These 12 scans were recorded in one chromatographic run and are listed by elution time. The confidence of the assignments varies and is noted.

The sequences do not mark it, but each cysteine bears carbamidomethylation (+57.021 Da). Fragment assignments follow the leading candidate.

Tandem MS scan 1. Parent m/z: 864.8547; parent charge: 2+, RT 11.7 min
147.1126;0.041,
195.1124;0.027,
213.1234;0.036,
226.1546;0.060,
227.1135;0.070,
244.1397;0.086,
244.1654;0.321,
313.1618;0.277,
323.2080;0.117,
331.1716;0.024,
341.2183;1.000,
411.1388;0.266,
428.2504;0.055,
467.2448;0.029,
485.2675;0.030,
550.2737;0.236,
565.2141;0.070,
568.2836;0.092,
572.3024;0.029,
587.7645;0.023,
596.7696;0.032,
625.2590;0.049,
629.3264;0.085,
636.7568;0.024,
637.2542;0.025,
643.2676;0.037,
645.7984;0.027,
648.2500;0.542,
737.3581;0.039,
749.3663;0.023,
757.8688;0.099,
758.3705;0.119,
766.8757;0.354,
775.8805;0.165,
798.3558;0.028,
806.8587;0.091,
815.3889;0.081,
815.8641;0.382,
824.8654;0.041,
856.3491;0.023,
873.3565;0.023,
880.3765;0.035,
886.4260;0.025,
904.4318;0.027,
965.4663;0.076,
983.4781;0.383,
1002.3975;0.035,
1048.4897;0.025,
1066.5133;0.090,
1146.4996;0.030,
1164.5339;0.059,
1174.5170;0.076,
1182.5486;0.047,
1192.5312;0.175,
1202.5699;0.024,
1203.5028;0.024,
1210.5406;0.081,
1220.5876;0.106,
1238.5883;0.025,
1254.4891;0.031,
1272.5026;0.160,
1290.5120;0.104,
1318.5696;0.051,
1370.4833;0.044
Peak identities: y1 147.1126 | y2 244.1654 | y3 341.2183 | y4 428.2504 | y5 485.2675 | y6 572.3024 | y7 629.3264 | y8 758.3705 | y9 815.3889 | y10 886.4260 | y11 983.4781 | y14 1318.5696 | b2 244.1397 | b3 411.1388 | b5 565.2141 | y2-H2O 226.1546 | y3-H2O 323.2080 | y9-NH3 798.3558 | y11-H2O 965.4663 | y12-H3PO4 1066.5133 | y14-H3PO4 1220.5876 | b2-NH3 227.1135 | b3-H3PO4 313.1618 | b6-H3PO4 648.2500 | b9-H3PO4 873.3565 | b10-H3PO4 1002.3975 | b14-H3PO4 1290.5120 | b14-H2O 1370.4833 | prec-H3PO4++ 815.8641 | PP internal 195.1124
Top candidate: SRS[Phospho]PGT[Phospho]PAGEGSGSPPK
ID confidence: high

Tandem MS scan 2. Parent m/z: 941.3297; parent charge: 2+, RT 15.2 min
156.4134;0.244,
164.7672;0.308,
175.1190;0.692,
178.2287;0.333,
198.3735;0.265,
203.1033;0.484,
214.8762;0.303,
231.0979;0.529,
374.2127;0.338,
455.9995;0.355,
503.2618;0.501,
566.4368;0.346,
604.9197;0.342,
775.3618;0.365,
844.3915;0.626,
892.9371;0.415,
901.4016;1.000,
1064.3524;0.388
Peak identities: y1 175.1190 | y3 374.2127 | y4 503.2618 | y7 844.3915 | y8 901.4016 | b2 231.0979 | a2 203.1033
Top candidate: TEADS[Phospho]TS[Phospho]EGPEDEAQR
ID confidence: very low
Close rivals: TEADS[Phospho]T[Phospho]SEGPEDEAQR [very low]; TEADST[Phospho]S[Phospho]EGPEDEAQR [very low]
These differ only in where the modification sits.

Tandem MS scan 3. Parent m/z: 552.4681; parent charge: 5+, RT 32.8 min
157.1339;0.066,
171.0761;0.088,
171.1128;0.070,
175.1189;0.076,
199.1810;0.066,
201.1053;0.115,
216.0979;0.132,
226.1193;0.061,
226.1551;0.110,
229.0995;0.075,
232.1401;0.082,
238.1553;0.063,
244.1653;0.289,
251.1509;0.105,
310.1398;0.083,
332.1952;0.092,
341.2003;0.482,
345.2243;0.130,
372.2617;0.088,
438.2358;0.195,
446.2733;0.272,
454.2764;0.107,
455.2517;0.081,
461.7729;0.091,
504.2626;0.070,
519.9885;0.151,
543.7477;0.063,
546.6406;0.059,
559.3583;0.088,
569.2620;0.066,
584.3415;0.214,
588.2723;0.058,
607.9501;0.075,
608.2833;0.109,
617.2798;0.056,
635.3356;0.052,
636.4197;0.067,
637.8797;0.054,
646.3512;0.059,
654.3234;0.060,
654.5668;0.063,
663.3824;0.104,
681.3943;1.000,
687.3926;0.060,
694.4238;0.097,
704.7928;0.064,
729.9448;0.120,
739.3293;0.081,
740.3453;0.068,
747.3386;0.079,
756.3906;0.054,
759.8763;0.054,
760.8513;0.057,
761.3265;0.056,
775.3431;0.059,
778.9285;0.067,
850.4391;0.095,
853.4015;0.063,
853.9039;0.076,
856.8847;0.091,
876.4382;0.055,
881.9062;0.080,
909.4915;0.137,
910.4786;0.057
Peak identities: y2 244.1653 | y3 372.2617 | y5 584.3415 | y6 681.3943 | y6++ 341.2003 | y8 909.4915 | y8++ 455.2517 | y13++ 756.3906 | y15++ 850.4391 | b3 216.0979 | b16++ 856.8847 | b17+++ 617.2798 | y2-H2O 226.1551 | y6-H2O 663.3824 | y6-H2O++ 332.1952 | y11-H2O++ 635.3356 | b17-H3PO4++ 876.4382 | PM-CO internal 201.1053 | PM internal 229.0995 | LH internal 251.1509 | PPD internal 310.1398 | PPDK internal 438.2358
Top candidate: SGAILHSS[Phospho]PESTSHQLHPMPPDKPK
ID confidence: medium
Close rivals: SGAILHS[Phospho]SPESTSHQLHPMPPDKPK [very low]
These differ only in where the modification sits.

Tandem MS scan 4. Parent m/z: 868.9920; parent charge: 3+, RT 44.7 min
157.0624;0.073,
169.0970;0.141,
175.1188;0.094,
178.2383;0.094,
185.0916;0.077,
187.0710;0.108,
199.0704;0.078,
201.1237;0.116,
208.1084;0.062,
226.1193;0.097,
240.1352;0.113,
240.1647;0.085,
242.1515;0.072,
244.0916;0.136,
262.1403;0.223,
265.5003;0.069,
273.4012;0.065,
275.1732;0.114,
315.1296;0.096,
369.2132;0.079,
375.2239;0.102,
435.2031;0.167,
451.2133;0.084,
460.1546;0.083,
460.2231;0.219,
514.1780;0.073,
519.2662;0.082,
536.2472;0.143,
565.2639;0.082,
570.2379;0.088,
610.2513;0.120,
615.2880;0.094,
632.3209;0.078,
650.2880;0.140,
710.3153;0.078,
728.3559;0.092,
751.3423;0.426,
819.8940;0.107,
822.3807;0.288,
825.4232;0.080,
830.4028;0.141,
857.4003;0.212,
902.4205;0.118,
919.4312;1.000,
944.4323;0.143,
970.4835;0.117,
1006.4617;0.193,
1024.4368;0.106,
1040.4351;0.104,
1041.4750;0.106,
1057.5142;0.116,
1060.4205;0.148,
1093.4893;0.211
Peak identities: y3 275.1732 | y4 435.2031 | y5 536.2472 | y6 650.2880 | y7 751.3423 | y8 822.3807 | y9 919.4312 | y9++ 460.2231 | y10 1006.4617 | y11 1093.4893 | y19++ 1024.4368 | y2-NH3 201.1237 | y9-NH3 902.4205 | y9-H2O++ 451.2133 | b4-H3PO4 460.1546 | PA internal 169.0970 | SP internal 185.0916 | EG internal 187.0710
Top candidate: ETCS[Phospho]PVS[Phospho]EGEEFSSPATNTCGAK
ID confidence: medium
Close rivals: ET[Phospho]CSPVS[Phospho]EGEEFSSPATNTCGAK [very low]; ET[Phospho]CS[Phospho]PVSEGEEFSSPATNTCGAK [very low]
These differ only in where the modification sits.

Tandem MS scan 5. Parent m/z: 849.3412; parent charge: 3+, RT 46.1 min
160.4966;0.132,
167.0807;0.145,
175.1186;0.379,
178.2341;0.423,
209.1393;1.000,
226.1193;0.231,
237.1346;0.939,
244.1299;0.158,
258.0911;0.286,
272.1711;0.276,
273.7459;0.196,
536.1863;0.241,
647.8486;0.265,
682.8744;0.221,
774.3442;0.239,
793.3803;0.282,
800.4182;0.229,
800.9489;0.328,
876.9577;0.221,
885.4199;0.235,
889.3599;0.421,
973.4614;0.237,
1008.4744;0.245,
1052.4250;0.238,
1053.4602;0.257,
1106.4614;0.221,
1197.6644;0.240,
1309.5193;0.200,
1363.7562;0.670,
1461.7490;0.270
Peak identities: y1 175.1186 | y2 272.1711 | y7 774.3442 | y8 889.3599 | y9 1052.4250 | y11 1309.5193 | b10 1106.4614 | b10-H3PO4 1008.4744
Top candidate: GS[Phospho]QVTHSSLEMPCYDSDDANPR
ID confidence: low
Close rivals: GSQVT[Phospho]HSSLEMPCYDSDDANPR [very low]; GSQVTHSS[Phospho]LEMPCYDSDDANPR [very low]; GSQVTHS[Phospho]SLEMPCYDSDDANPR [very low]
These differ only in where the modification sits.

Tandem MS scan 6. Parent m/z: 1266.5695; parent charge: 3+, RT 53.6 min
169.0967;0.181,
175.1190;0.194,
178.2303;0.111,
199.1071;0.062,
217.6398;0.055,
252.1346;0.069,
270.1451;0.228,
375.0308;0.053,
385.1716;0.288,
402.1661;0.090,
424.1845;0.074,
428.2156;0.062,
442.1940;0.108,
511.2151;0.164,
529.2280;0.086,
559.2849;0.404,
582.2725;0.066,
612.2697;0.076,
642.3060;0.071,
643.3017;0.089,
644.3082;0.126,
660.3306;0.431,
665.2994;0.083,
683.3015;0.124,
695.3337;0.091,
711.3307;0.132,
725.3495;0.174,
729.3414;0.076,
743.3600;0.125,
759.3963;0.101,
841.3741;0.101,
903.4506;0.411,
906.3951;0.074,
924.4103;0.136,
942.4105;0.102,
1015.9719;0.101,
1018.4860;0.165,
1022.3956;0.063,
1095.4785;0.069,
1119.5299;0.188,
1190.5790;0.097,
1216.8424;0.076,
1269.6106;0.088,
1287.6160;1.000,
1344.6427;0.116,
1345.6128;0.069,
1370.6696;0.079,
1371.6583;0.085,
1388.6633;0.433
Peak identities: y1 175.1190 | y5 559.2849 | y6 660.3306 | y7 759.3963 | y9 903.4506 | y10 1018.4860 | y11 1119.5299 | y12 1190.5790 | y13 1287.6160 | y13++ 644.3082 | y14 1388.6633 | b5 428.2156 | y6-NH3 643.3017 | y13-H2O 1269.6106 | y14-H2O 1370.6696 | y14-NH3 1371.6583 | b8-H2O 683.3015 | b10-H2O 841.3741 | b11-H3PO4 942.4105 | b11-H2O 1022.3956 | PA internal 169.0967 | TP internal 199.1071 | ATP-H2O internal 252.1346 | ATP internal 270.1451 | PATD internal 385.1716 | PATDG internal 442.1940 | PATDGS internal 529.2280
Top candidate: SATPATDGSAT[Phospho]PATDGSVTPATDGSITPATDGSVTPATDR
ID confidence: very low
Close rivals: SATPAT[Phospho]DGSATPATDGSVTPATDGSITPATDGSVTPATDR [very low]; SAT[Phospho]PATDGSATPATDGSVTPATDGSITPATDGSVTPATDR [very low]; SATPATDGS[Phospho]ATPATDGSVTPATDGSITPATDGSVTPATDR [very low]
These differ only in where the modification sits.

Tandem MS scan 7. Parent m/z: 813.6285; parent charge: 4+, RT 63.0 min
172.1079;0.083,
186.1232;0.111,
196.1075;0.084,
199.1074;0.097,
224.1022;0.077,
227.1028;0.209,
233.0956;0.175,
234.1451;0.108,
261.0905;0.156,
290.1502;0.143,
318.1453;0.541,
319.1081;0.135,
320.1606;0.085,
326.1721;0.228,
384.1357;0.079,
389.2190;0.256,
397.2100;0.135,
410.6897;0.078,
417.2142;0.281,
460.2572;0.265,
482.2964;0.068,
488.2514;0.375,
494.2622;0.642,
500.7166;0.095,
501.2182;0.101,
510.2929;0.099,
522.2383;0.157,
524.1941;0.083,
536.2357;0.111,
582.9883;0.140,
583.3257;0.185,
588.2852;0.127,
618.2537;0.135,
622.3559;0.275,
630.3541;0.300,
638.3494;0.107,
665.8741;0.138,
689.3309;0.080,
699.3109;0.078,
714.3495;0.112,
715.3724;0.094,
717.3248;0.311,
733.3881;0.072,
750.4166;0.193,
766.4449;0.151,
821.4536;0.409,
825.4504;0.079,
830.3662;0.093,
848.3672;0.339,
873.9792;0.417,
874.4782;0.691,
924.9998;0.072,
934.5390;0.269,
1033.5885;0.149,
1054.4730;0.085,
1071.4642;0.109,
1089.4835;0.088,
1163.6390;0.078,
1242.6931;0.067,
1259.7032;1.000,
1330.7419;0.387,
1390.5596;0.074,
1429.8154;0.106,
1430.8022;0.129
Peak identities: y2 234.1451 | y3 397.2100 | y3++ 199.1074 | y4 494.2622 | y5 622.3559 | y6 750.4166 | y7 821.4536 | y8 934.5390 | y11 1259.7032 | y11++ 630.3541 | y12 1330.7419 | y12++ 665.8741 | y13 1429.8154 | y15++ 825.4504 | y16++ 873.9792 | y16+++ 582.9883 | b2 261.0905 | b6 618.2537 | b7 717.3248 | b8 848.3672 | y6-NH3 733.3881 | b7-H2O 699.3109 | b11-H2O 1089.4835 | a2 233.0956 | a7 689.3309 | GK internal 186.1232 | PE internal 227.1028 | PGY internal 318.1453 | GYV internal 320.1606 | PEV internal 326.1721 | KPY internal 389.2190 | PGYV internal 417.2142 | PGYVA internal 488.2514 | PEVLA internal 510.2929 | PEVLAQ internal 638.3494 | y16+++ isotope 583.3257 | y16++ isotope 874.4782
Top candidate: MEGKGDVMSTACGT[Phospho]PGYVAPEVLAQKPYSK
ID confidence: low
Close rivals: MEGKGDVMS[Phospho]TACGTPGYVAPEVLAQKPYSK [very low]; MEGKGDVMST[Phospho]ACGTPGYVAPEVLAQKPYSK [very low]
These differ only in where the modification sits.

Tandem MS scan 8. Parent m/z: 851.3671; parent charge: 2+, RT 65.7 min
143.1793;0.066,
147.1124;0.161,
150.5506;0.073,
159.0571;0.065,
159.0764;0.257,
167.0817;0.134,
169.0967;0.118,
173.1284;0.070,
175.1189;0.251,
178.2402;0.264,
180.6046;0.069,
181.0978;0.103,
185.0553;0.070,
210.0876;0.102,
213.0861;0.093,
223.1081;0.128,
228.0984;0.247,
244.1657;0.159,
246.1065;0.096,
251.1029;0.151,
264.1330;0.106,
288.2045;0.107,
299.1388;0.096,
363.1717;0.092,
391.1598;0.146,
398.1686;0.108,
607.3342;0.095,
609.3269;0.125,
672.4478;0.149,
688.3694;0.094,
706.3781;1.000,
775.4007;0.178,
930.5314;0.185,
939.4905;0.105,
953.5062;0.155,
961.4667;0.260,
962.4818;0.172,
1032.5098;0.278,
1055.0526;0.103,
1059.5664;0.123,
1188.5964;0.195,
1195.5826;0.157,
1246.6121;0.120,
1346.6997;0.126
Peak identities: y1 147.1124 | y5 609.3269 | y6 706.3781 | b2 159.0764 | b3 246.1065 | y6-H2O 688.3694 | y7-H3PO4 775.4007 | y8-H3PO4 961.4667 | y9-H3PO4 1032.5098 | y10-H3PO4 1195.5826 | b3-H2O 228.0984 | b4-H2O 391.1598 | SY-CO internal 223.1081 | SY internal 251.1029 | YYA internal 398.1686
Top candidate: SASYYAWS[Phospho]PPTTYK
ID confidence: high

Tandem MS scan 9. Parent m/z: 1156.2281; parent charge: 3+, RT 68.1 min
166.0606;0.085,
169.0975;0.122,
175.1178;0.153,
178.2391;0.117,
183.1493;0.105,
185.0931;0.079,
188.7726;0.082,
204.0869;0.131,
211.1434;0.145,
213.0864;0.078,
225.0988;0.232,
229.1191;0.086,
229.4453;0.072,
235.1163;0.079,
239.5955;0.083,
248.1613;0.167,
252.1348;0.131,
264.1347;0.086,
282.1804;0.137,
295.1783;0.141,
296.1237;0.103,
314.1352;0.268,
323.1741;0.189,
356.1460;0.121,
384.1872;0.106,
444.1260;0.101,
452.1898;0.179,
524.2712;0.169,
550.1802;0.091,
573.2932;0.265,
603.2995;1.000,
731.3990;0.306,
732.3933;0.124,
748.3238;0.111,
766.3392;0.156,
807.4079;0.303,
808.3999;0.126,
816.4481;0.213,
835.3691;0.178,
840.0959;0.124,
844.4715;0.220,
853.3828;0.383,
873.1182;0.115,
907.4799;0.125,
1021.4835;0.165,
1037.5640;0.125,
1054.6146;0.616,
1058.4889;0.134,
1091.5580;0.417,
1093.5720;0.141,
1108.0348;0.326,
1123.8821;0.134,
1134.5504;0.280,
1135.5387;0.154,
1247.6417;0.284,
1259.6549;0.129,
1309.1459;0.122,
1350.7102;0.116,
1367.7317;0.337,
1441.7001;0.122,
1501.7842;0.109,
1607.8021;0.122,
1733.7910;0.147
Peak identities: y2 248.1613 | y5 603.2995 | y6 731.3990 | y7 844.4715 | y9 1054.6146 | y12 1367.7317 | b2 225.0988 | b8 766.3392 | b9 853.3828 | b11 1021.4835 | b12 1134.5504 | b13 1247.6417 | y12-NH3 1350.7102 | y27-H2O++ 1441.7001 | b5-H2O 452.1898 | b8-H2O 748.3238 | b9-H2O 835.3691 | PA internal 169.0975 | PI-CO internal 183.1493 | SP internal 185.0931 | PI internal 211.1434 | DP internal 213.0864 | PAL internal 282.1804 | PTD-H2O internal 296.1237 | PTD internal 314.1352 | PEE internal 356.1460 | SPQA internal 384.1872 | PTDPI internal 524.2712
Top candidate: HSGTSPQASPALLTEEGS[Phospho]PTAPTDPILKPEETK
ID confidence: medium
Close rivals: HSGTSPQASPALLTEEGSPT[Phospho]APTDPILKPEETK [very low]; HSGTSPQASPALLT[Phospho]EEGSPTAPTDPILKPEETK [very low]
These differ only in where the modification sits.

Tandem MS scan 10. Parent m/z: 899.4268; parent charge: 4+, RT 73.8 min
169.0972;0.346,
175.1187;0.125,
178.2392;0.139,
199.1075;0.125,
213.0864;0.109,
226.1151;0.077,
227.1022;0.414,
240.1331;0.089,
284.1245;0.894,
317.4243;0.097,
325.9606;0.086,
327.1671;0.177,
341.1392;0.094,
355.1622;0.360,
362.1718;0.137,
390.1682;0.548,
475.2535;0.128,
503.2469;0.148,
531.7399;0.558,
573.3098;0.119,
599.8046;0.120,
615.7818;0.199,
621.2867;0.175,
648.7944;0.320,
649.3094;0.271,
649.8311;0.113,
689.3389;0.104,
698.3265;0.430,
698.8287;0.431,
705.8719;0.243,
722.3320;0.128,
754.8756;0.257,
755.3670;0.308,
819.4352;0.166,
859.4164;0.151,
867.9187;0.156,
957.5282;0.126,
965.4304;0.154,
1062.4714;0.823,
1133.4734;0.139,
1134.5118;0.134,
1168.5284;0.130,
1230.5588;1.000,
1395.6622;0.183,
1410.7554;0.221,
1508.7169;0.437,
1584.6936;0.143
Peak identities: y6 621.2867 | y7 722.3320 | y9 965.4304 | y10 1062.4714 | y10++ 531.7399 | y12 1230.5588 | y12++ 615.7818 | y16 1584.6936 | b11 1168.5284 | b12++ 648.7944 | b13 1395.6622 | b13++ 698.3265 | b14 1508.7169 | b14++ 754.8756 | b16++ 867.9187 | b12-H3PO4++ 599.8046 | b14-H3PO4 1410.7554 | b14-H3PO4++ 705.8719 | b16-NH3++ 859.4164 | PA internal 169.0972 | PE-CO internal 199.1075 | PD internal 213.0864 | PE internal 227.1022 | APA internal 240.1331 | PAD internal 284.1245 | PADA internal 355.1622 | PEY internal 390.1682 | b13++ isotope 698.8287
Top candidate: SLHTAS[Phospho]PSHGIQVLPEYLPADAPAPDQTDSSGQK
ID confidence: low
Close rivals: SLHT[Phospho]ASPSHGIQVLPEYLPADAPAPDQTDSSGQK [very low]; S[Phospho]LHTASPSHGIQVLPEYLPADAPAPDQTDSSGQK [very low]
These differ only in where the modification sits.

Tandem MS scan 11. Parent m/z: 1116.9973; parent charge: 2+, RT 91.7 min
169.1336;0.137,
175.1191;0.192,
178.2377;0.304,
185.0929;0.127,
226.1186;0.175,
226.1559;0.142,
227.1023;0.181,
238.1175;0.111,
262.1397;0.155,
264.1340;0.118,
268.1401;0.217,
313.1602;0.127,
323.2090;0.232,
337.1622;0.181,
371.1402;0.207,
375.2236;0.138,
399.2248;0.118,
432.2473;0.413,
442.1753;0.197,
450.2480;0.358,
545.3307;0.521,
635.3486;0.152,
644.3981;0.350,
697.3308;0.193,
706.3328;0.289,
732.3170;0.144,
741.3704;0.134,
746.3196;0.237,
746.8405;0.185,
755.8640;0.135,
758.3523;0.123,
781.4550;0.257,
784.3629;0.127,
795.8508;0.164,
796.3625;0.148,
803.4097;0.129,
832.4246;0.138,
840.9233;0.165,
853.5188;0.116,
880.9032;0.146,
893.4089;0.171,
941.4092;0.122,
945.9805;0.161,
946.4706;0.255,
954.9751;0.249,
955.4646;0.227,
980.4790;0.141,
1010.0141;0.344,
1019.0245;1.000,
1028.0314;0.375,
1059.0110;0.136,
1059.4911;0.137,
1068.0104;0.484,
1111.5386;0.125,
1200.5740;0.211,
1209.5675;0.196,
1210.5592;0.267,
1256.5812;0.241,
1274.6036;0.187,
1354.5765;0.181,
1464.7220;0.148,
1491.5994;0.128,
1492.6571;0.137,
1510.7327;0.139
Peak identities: y2 262.1397 | y3 375.2236 | y4 432.2473 | y5 545.3307 | y6 644.3981 | y7 781.4550 | b2 268.1401 | b3-H3PO4 337.1622 | b4-H3PO4 450.2480 | b11-H3PO4 1111.5386 | b12-H3PO4 1354.5765 | b13-H3PO4++ 746.3196 | b14-H3PO4++ 795.8508 | b16-H3PO4++ 880.9032 | prec-H3PO4++ 1068.0104 | LGLD internal 399.2248
Top candidate: [Gln->pyro-Glu]-QRS[Phospho]LSTSGESLY[Phospho]HVLGLDK
ID confidence: low
Close rivals: [Gln->pyro-Glu]-QRS[Phospho]LS[Phospho]TSGESLYHVLGLDK [very low]; [Gln->pyro-Glu]-QRS[Phospho]LSTSGES[Phospho]LYHVLGLDK [very low]; [Gln->pyro-Glu]-QRS[Phospho]LSTS[Phospho]GESLYHVLGLDK [very low]
These differ only in where the modification sits.

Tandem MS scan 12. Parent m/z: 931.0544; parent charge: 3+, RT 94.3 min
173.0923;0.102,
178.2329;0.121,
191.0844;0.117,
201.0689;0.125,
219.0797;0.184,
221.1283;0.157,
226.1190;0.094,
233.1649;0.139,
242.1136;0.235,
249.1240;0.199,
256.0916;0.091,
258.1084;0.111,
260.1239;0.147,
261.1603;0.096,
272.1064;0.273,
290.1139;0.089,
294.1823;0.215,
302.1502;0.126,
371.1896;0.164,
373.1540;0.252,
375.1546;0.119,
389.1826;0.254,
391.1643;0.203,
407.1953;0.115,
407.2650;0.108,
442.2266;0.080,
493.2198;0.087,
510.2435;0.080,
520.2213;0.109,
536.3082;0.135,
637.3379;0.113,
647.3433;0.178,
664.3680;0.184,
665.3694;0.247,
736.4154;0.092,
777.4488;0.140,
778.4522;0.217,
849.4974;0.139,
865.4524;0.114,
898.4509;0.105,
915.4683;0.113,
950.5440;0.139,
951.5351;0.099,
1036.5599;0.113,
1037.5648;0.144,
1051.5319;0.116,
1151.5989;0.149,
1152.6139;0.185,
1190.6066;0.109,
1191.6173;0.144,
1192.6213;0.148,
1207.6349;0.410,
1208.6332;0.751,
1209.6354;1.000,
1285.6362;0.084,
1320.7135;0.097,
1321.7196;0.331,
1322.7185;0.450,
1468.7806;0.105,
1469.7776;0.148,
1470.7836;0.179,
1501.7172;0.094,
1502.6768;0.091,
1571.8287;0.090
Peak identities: y5 637.3379 | y6 736.4154 | y7 865.4524 | y8 1051.5319 | y10 1285.6362 | y12 1501.7172 | b3-H3PO4 256.0916
Top candidate: [Acetyl]-S[Phospho]GSYDEASEEITDSFWEVGNYKR
ID confidence: low
Close rivals: [Acetyl]-SGSYDEAS[Phospho]EEITDSFWEVGNYKR [very low]; [Acetyl]-SGS[Phospho]YDEASEEITDSFWEVGNYKR [very low]; [Acetyl]-SGSY[Phospho]DEASEEITDSFWEVGNYKR [very low]
These differ only in where the modification sits.

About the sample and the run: The sample comes from Mus musculus. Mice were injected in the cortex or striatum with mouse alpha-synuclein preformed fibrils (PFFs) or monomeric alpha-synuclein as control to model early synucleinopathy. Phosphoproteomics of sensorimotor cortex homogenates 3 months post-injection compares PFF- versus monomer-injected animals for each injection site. Recorded for this sample: strain: C57; material: sensorimotor cortex homogenate; treatment: monomeric alpha-synuclein (control); time: 3 months post-injection; extract: phosphopeptide enrichment (PolyMAC). Protein cleavage by trypsin. Fragmentation by HCD; spectra measured on Orbitrap Fusion Lumos.